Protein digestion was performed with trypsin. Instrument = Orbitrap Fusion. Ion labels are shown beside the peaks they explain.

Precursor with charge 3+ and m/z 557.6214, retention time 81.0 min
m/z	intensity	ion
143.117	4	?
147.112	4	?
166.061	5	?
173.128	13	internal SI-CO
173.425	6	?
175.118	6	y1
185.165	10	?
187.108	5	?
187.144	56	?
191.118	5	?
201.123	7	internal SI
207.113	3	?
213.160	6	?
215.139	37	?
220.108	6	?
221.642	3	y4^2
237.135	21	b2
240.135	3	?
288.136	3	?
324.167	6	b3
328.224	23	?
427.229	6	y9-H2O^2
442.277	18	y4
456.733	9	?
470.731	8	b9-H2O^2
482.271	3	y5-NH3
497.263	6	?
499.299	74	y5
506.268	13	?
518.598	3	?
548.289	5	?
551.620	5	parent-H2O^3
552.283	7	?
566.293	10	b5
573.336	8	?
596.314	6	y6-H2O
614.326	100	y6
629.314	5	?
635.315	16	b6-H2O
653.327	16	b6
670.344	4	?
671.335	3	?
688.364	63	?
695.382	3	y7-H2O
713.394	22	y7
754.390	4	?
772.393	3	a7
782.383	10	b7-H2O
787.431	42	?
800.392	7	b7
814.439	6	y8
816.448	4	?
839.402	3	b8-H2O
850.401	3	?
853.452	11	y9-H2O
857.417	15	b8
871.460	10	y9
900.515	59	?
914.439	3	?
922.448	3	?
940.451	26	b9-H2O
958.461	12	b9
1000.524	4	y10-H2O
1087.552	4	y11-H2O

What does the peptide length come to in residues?
Peptide length = 16 residues.

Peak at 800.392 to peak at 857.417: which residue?
The gap amounts to 57.025; the matching residue is glycine (G) at residue mass 57.021.

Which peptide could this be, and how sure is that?
VHSIESFGTVDGPGIR (very high, 99%)